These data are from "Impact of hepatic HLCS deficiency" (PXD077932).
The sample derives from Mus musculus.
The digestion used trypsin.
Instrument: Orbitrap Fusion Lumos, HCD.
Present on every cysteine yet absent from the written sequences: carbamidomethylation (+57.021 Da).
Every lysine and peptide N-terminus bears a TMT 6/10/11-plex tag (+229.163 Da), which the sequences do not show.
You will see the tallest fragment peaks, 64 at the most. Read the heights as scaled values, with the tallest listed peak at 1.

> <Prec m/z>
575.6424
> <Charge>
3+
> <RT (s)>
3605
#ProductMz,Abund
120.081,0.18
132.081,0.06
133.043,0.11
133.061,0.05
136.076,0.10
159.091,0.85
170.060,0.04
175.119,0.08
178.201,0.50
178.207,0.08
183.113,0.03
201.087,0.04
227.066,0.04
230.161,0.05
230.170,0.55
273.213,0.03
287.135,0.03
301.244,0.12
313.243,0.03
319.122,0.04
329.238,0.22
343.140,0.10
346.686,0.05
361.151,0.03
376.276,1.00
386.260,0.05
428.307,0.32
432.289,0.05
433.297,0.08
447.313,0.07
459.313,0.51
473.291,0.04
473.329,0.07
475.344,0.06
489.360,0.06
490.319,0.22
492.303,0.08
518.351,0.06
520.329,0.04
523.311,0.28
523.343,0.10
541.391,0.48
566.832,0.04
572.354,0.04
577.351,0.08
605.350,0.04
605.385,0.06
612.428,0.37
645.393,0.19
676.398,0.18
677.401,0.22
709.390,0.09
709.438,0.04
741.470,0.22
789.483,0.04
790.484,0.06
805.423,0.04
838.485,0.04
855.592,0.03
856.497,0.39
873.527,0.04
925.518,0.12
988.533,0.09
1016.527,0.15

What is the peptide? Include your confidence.
VVLAEDCWM[Oxidation]K [very high]

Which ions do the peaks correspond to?
133.043,immonium C(cam)
159.091,immonium W
201.087,int. AE
230.170,cleaved tag
301.244,a1
329.238,b1
346.686,y3-NH3++
376.276,y1
428.307,b2
459.313,y2-CH4SO
523.311,y2
541.391,b3
612.428,b4
645.393,y3-CH4SO
709.390,y3
741.470,b5
805.423,y4-CH4SO
838.485,b6-H2O
856.497,b6
988.533,a7
1016.527,b7

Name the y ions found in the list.
y1, y2 and y3.

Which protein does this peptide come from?
Guanidino acid hydrolase, mitochondrial (Agmat, A2AS89), residues 250 to 259.

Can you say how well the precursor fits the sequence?
The error is +0.6 ppm, given a calculated m/z of 575.6420.